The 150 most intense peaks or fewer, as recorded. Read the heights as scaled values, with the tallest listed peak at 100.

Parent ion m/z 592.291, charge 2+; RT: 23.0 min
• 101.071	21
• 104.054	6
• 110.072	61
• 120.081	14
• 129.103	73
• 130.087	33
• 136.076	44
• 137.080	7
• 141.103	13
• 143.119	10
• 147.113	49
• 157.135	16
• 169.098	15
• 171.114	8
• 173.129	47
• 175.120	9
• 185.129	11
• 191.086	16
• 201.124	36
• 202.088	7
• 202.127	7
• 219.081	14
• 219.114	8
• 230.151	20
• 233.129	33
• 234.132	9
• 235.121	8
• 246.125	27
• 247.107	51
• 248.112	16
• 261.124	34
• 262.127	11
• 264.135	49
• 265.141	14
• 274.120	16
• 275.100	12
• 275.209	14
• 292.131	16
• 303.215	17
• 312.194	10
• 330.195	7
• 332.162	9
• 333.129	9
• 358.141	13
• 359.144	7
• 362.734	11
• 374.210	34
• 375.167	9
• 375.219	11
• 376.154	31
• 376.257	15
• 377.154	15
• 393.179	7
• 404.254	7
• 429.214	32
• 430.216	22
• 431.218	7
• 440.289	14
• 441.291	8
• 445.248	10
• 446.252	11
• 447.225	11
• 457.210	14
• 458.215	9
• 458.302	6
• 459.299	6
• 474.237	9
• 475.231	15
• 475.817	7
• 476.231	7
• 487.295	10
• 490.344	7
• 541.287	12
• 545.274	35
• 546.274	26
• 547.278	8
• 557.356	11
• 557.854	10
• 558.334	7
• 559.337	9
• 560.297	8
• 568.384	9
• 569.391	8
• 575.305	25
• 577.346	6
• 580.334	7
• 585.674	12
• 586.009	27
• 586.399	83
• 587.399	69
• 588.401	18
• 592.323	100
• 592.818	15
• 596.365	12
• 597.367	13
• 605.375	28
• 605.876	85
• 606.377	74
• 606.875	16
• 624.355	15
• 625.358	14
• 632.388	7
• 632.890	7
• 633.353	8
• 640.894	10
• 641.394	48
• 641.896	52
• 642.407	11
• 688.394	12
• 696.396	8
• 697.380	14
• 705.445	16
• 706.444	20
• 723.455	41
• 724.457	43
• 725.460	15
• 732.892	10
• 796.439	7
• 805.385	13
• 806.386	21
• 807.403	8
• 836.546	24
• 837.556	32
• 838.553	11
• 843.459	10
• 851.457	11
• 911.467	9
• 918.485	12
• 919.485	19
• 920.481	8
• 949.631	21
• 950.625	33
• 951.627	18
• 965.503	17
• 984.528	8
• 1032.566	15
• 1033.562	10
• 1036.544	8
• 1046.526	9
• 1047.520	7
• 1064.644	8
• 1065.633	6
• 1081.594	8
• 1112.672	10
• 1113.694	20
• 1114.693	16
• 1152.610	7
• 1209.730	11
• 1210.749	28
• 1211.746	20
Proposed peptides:
  M[Oxidation]ANYLGELEK: 0.90
PTMs: oxidation on M1; Theoretical neutral mass: 1182.5591 Da; Share of listed intensity explained: 14%; Bonds covered: 6 of 9; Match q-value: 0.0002; From protein: methylaspartate ammonia-lyase (DEACI_0128, A0A8S0WDS4)
Matched peaks: 129.10 y1-H2O; 147.11 y1; 136.08 imm Y; 545.27 b5-CH4SO; 130.09 y1-NH3; 546.27 b5-CH4SO 13C; 575.31 y5; 965.50 y8; 191.09 a2; 219.08 b2; 688.39 y6; 851.46 y7; 333.13 b3; 547.28 b5-CH4SO 13C2; 1036.54 y9; 137.08 imm Y 13C; 104.05 imm M
Likely co-fragmented peptide: QYTVAPYLIHPLTKK (3+), giving 275.21 y2; 292.13 b2; 376.26 y3; 393.18 b3; 586.40 y5; 723.46 y6; 836.55 y7; 949.63 y8

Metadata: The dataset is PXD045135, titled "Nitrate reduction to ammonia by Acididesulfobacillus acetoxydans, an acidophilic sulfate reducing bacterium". Organism: Acididesulfobacillus acetoxydans. Recorded for this sample: strain: DSM 29876; material: cells; medium: anoxic basal medium with glycerol and yeast extract; time: mid-exponential phase; treatment: nitrate as electron acceptor (20 mM nitrate). The digest was prepared with trypsin. Peptides were fragmented with HCD and the spectra were recorded on Orbitrap Exploris 480.